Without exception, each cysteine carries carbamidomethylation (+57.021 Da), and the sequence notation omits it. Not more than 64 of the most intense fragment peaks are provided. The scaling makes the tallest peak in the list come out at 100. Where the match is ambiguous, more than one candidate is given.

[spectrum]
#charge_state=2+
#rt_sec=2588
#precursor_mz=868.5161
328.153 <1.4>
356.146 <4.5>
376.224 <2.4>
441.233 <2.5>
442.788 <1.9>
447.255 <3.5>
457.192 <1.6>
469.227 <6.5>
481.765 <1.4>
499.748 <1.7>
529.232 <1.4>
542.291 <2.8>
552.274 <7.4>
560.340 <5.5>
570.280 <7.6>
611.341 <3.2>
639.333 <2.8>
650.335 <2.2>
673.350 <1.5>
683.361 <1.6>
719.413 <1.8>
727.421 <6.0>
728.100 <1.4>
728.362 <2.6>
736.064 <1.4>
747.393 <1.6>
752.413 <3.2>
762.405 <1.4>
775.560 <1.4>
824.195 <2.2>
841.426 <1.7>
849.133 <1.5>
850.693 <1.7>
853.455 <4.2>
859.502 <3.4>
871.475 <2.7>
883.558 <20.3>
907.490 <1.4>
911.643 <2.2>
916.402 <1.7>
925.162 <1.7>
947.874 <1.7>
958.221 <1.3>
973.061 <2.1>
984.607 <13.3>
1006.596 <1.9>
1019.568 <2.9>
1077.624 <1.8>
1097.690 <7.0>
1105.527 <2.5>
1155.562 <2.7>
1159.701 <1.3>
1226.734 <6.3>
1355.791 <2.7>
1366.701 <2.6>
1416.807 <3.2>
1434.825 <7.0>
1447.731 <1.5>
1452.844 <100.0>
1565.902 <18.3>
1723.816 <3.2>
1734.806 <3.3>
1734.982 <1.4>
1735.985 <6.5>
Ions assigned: internal-PEE (356.146), y3 (376.224), internal-ELTP (441.233), y4 (447.255), internal-LPEE (469.227), y5 (560.340), a6 (611.341), b6 (639.333), b7 (752.413), b8 (853.455), p-H2O++ (859.502), y8 (883.558), y9 (984.607), y10 (1097.690), y11 (1226.734), y12 (1355.791), y13-H2O (1434.825), y13 (1452.844), y14 (1565.902)
Plausible peptides:
#1 GLLPEELTPLILATQK (prob. 99%)
PTMs: none | Error: +2.6 ppm | Explained intensity: 67% | Source protein: Electron transfer flavoprotein subunit alpha, mitochondrial (ETFA, P13804) | Position in protein: 86-101 | Protein's organism: Homo sapiens | Neutral mass: 1735.018 Da

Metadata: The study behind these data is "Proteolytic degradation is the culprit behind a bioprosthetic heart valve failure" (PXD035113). Origin (species): Homo sapiens. The proteins had been digested by trypsin. The instrument used was maXis.